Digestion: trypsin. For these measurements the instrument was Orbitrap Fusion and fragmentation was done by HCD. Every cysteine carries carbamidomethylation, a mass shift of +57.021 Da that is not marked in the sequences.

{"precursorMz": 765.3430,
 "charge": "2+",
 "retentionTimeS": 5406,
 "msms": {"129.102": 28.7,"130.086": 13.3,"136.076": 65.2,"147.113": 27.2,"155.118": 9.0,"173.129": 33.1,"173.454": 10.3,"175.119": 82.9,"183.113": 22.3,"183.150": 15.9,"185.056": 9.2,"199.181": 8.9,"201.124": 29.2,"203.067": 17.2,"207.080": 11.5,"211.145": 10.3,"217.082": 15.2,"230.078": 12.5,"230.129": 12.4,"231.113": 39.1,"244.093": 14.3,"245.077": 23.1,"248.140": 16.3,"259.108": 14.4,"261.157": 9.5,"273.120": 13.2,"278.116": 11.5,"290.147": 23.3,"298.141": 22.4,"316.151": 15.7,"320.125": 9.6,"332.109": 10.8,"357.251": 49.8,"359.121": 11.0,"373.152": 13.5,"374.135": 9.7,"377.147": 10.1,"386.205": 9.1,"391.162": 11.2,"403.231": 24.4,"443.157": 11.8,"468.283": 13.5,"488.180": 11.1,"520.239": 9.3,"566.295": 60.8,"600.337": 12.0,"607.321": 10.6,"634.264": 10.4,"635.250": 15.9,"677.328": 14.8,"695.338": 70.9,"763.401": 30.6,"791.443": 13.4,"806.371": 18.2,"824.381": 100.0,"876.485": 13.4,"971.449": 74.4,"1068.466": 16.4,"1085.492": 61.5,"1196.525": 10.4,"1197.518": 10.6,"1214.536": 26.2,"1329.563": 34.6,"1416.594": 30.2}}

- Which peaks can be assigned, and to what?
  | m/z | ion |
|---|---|
| 824.381 | y6 |
| 175.119 | y1 |
| 971.449 | y7 |
| 695.338 | y5 |
| 136.076 | immonium Y |
| 1085.492 | y8 |
| 566.295 | y4 |
| 1329.563 | y10 |
| 173.129 | a2 |
| 1416.594 | y11 |
| 201.124 | b2 |
| 1214.536 | y9 |
| 403.231 | y3 |
| 290.147 | y2 |
| 245.077 | int. DE |
| 298.141 | b3-H2O |
| 183.113 | b2-H2O |
| 806.371 | y6-H2O |
| 203.067 | int. SD |
| 1068.466 | y8-NH3 |
| 316.151 | b3 |
| 217.082 | int. DE-CO |
| 677.328 | y5-H2O |
| 244.093 | int. EN |
| 273.120 | y2-NH3 |
| 359.121 | int. DEN |
| 332.109 | int. SDE |
| 1197.518 | y9-NH3 |
| 1196.525 | y9-H2O |
| 185.056 | int. SD-H2O |
| 386.205 | y3-NH3 |

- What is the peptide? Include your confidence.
  LSDENFEEYLDR [99%]
Likely also present: QFDNFIYNEPIK, charge 2, m/z 764.38; its peaks: y1 147.113, y3 357.251, b3 391.162, y5 600.337, y6 763.401, y7 876.485